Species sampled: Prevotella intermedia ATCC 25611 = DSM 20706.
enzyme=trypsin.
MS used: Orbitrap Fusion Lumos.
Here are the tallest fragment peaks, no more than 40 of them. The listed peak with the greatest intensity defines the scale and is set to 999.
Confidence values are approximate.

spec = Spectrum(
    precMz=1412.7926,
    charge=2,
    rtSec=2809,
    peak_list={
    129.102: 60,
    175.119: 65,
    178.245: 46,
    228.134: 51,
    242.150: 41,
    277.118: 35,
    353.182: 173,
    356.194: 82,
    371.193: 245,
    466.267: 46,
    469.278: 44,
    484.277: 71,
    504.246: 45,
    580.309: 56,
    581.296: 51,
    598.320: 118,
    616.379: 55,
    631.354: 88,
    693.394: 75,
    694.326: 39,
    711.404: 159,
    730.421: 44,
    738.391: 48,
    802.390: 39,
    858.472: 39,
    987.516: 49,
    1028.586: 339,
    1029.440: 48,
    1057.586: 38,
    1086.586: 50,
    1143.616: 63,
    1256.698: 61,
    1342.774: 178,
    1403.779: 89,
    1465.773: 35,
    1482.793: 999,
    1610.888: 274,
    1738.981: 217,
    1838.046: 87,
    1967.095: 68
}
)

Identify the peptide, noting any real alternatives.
{"EIQINIFEVKKPELDANIVGTNIAR": "strong"}

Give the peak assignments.
175.119 [y1], 228.134 [internal IN], 242.150 [internal IQ], 277.118 [internal FE], 353.182 [b3-H2O], 356.194 [internal QIN], 371.193 [b3], 466.267 [b4-H2O], 469.278 [internal IQIN], 484.277 [b4], 504.246 [internal NIFE], 580.309 [b5-H2O], 581.296 [b5-NH3], 598.320 [b5], 631.354 [y6], 693.394 [b6-H2O], 711.404 [b6], 730.421 [y7], 858.472 [b7], 987.516 [b8], 1028.586 [y10], 1057.586 [y19^2], 1086.586 [b9], 1143.616 [y11], 1256.698 [y12], 1342.774 [b11], 1403.779 [prec-H2O^2], 1465.773 [y14-NH3], 1482.793 [y14], 1610.888 [y15], 1738.981 [y16], 1838.046 [y17], 1967.095 [y18]

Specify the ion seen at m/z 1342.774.
Peak at m/z 1342.774, assigned b11: the first 11 residues (EIQINIFEVKK), charge 1+.

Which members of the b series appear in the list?
b3, b4, b5, b6, b7, b8, b9 and b11.

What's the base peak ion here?
Assignment for m/z 1482.793: y14, i.e. the last 14 residues (PELDANIVGTNIAR), charge 1+.

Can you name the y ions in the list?
y1, y6, y7, y10, y11, y12, y14, y15, y16, y17, y18 and y19.